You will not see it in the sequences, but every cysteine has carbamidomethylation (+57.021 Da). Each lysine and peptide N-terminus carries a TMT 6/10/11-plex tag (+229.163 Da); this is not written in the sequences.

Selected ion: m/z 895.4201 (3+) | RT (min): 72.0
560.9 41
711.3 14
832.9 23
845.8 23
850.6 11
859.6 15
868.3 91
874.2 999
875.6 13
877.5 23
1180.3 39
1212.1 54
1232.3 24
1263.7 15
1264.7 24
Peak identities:
ion	m/z
y8++	560.9
y13++	832.9
b18++	1212.1
b6-NH3	874.2
Putative peptide: M[Oxidation]QNNSAENETAEGEEKGESR
Conf.: 60%
Neutral mass: 2683.238 Da

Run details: In terms of species, the sample is from Rattus norvegicus. The sample: strain: Han Wistar (RjHan:WI); time: 12 weeks on diet; diet: CDAA and CSAA animals mixed in one TMT plex. The protein sample was treated with trypsin for digestion. Spectra were recorded on Orbitrap Fusion Lumos using CID fragmentation. MS2 resolution: low (0.5 m/z tolerance).